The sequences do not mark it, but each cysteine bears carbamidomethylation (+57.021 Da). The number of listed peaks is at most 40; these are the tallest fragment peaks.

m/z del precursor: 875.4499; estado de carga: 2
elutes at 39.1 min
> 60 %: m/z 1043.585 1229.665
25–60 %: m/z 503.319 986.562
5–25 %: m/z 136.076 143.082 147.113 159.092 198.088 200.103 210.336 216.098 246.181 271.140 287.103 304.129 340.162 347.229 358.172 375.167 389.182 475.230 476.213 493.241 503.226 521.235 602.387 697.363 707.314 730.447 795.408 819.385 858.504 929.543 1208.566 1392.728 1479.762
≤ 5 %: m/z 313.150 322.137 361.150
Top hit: AAQSYWGGAQQVGVTVK
Certainty: confident, 99%
Mods: none
Elemental formula: C78H120N22O24
Bonds covered: 14 of 16
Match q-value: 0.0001
From protein: Slr1794 protein (slr1794, P72799)
Protein positions: 227-243
Species: Synechocystis sp.
Measured neutral mass: 1748.885 Da
Explained peaks:
- y1, 147.113
- y2, 246.181
- y3, 347.229
- y5, 503.319
- y6, 602.387
- y7, 730.447
- y8, 858.504
- y9, 929.543
- y10, 986.562
- y11, 1043.585
- y12, 1229.665
- y13, 1392.728
- y14, 1479.762
- b2, 143.082
- b3, 271.140
- b4, 358.172
- b5, 521.235
- b6, 707.314
- y15-H2O^2, 795.408
- b4-H2O, 340.162
- b5-H2O, 503.226
- a5, 493.241
- internal-QS-H2O, 198.088
- internal-AQ, 200.103
- internal-QS, 216.098
- Y immonium, 136.076
- W immonium, 159.092

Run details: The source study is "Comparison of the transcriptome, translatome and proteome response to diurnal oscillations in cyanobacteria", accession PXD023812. The analysed material came from Synechocystis sp. PCC 6803 substr. GT-I. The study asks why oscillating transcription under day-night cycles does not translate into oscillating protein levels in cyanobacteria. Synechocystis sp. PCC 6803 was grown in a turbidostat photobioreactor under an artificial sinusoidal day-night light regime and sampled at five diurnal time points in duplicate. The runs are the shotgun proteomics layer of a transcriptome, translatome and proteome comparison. Recorded for this sample: strain: PCC 6803 substrain GT-I; material: cells; medium: BG-11; setting: turbidostat photobioreactor, artificial day-night light regime, 7% CO2. The digest was prepared with trypsin. Acquisition details: instrument Q Exactive HF, fragmentation HCD.